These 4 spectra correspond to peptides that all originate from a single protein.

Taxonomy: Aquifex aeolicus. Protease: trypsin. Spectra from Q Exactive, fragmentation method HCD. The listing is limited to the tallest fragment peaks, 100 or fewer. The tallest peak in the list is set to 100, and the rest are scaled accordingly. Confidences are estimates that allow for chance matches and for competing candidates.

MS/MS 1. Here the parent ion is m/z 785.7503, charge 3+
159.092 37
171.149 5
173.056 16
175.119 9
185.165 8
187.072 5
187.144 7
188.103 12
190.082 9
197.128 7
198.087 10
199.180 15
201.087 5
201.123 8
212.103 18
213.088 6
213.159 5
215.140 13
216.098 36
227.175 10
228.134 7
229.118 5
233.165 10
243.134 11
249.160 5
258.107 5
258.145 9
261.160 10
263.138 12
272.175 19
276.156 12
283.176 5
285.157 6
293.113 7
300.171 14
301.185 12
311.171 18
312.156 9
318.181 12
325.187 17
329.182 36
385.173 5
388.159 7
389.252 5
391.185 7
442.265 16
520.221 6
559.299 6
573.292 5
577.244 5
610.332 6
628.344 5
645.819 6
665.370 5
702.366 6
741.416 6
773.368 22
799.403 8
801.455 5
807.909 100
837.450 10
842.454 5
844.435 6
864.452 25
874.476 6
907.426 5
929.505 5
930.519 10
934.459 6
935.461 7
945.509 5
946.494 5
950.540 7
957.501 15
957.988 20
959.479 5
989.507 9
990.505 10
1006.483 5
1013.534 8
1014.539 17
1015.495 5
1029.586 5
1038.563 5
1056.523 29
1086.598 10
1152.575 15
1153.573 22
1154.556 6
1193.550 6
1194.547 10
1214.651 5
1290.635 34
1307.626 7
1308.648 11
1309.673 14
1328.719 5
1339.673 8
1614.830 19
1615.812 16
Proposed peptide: NTLLWIPNLPHPSVPVGEDEK (very high)
Peak assignments:
  807.909 y15^2+
  159.092 imm. W
  216.098 b2
  329.182 b3
  1290.635 y12
  1056.523 y10
  864.452 y16^2+
  773.368 y7
  1614.830 y15
  272.175 internal-LW-28
  311.171 b3-18
  212.103 internal-PN
  325.187 internal-IPN
  442.265 b4
  957.501 y17^2+
  199.180 internal-LL-28
  300.171 internal-LW
  215.140 internal-TL
  188.103 a2
  301.185 a3
  276.156 y2
  227.175 internal-LL
  198.087 b2-18
  312.156 b3-17
  258.145 y2-18
  799.403 y15-17^2+
  228.134 internal-NL
  197.128 internal-VP
  391.185 y3
  187.144 internal-TL-28
  702.366 y13^2+
  559.299 internal-PNLPH
  610.332 b5-18
  520.221 y4
  645.819 y12^2+
  187.072 internal-GE
  577.244 y5
  628.344 b5
  959.479 y9

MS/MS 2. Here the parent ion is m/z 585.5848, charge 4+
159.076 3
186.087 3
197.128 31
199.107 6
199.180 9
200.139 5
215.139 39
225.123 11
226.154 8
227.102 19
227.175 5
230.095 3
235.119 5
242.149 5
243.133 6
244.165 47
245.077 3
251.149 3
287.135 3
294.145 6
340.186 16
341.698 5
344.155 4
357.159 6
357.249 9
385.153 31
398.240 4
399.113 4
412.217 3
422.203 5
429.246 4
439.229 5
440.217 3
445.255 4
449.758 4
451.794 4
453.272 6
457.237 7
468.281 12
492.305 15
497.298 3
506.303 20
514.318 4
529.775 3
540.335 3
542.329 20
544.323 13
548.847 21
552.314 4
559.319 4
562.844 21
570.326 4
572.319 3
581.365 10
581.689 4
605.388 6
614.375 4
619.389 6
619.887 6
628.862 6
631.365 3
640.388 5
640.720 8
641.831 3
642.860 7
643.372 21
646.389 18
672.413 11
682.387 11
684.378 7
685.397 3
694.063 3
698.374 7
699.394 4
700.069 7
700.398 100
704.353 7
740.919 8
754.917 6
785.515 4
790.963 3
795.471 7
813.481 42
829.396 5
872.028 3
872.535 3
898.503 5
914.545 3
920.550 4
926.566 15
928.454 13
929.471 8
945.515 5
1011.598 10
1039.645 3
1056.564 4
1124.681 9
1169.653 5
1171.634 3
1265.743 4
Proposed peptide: EIC[Carbamidomethyl]PPHLVKPEILIGTGQLPK (very high)
Peak assignments:
  700.398 y7
  244.165 y2
  813.481 y8
  215.139 a2
  385.153 b3-18
  643.372 y6
  542.329 y5
  227.102 internal-PE
  646.389 y18^3+
  340.186 internal-PEI
  926.566 y9
  544.323 internal-PPHLV
  468.281 y4-17
  225.123 b2-18
  682.387 y7-18
  199.180 internal-IL-28
  357.249 y3
  226.154 y2-18
  698.374 b12-18^2+
  795.471 y8-18
  754.917 b13-18^2+
  453.272 internal-PEIL
  199.107 internal-PE-28
  243.133 b2
  242.149 internal-QL
  235.119 internal-PH
  227.175 internal-IL
  341.698 y7-18^2+
  829.396 b7-18
  445.255 internal-PPHL
  398.240 y8-18^2+
  1056.564 b9-18
  344.155 internal-GTGQ
  699.394 b19^3+
  1265.743 y12
  920.550 y17^2+
  581.689 y16^3+
  641.831 b11-18^2+
  872.535 y16^2+ isotope
  159.076 internal-GT
  1039.645 y10
  287.135 internal-TGQ
  1171.634 b10
  251.149 internal-HL
  186.087 internal-GQ
  872.028 y16^2+

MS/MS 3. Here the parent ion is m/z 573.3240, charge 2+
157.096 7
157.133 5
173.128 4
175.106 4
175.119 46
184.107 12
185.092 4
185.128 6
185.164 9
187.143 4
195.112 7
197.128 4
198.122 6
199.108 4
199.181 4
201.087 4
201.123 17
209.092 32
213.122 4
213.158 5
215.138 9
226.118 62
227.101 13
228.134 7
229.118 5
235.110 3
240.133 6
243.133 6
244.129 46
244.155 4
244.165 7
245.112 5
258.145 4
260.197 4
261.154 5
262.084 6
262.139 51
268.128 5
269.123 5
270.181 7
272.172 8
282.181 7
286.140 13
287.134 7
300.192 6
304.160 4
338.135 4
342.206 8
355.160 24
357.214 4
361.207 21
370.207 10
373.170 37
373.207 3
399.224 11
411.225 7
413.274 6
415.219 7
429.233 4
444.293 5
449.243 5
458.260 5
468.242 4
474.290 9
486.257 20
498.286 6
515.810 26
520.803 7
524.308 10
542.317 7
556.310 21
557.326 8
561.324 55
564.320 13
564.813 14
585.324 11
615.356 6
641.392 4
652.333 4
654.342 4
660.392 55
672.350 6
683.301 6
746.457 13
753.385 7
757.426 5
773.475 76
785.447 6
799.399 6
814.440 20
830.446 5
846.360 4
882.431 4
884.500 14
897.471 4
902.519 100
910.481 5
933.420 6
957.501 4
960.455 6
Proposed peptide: DKELVSLVDK (very high)
Peak assignments:
  902.519 y8
  773.475 y7
  226.118 b2-18
  561.324 y5
  660.392 y6
  262.139 y2
  244.129 b2
  373.170 b3
  515.810 y9^2+
  355.160 b3-18
  361.207 y3
  486.257 b4
  201.123 internal-SL
  564.813 precursor-17^2+
  884.500 b8
  227.101 b2-17
  564.320 precursor-18^2+
  585.324 b5
  474.290 y4
  215.138 internal-EL-28
  185.164 internal-LV-28
  557.326 a5
  282.181 internal-LVS-18
  415.219 internal-SLVD
  413.274 internal-LVSL
  300.192 internal-LVS
  672.350 b6
  785.447 b7
  243.133 internal-EL
  240.133 internal-KE-18
  213.158 internal-LV
  245.112 y2-17
  458.260 a4
  258.145 internal-KE
  468.242 b4-18
  173.128 internal-SL-28
  654.342 b6-18
  429.233 internal-ELVS

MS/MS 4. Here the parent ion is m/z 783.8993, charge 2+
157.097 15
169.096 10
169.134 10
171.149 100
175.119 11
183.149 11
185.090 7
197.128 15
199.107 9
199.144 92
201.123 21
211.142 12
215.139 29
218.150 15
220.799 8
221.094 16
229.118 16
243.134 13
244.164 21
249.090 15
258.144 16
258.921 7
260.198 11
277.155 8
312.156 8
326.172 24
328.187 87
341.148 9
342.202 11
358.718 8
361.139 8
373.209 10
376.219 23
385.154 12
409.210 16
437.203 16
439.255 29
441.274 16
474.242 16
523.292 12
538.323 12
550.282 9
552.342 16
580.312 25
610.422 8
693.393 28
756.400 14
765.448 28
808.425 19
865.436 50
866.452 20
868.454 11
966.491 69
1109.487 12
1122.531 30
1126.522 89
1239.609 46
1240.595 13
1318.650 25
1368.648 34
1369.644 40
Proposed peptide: VVELC[Carbamidomethyl]TGDLGFSAAK (high)
Peak assignments:
  171.149 a2
  199.144 b2
  1126.522 y11
  328.187 b3
  966.491 y10
  865.436 y9
  1239.609 y12
  1369.644 y13 isotope
  1368.648 y13
  215.139 internal-EL-28
  693.393 y7
  580.312 y6
  376.219 y4
  201.123 y2-17
  808.425 y8
  229.118 internal-VE
  441.274 b4
  218.150 y2
  243.134 internal-EL
  523.292 y5
  1109.487 y11-17
  342.202 internal-VEL

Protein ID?
Serine--tRNA ligase (serS, O66647).

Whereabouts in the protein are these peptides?
DKELVSLVDK (22-31), NTLLWIPNLPHPSVPVGEDEK (100-120), EICPPHLVKPEILIGTGQLPK (193-213), VVELCTGDLGFSAAK (319-333).

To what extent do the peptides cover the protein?
The coverage comes to 67 of 425 residues, or 16%.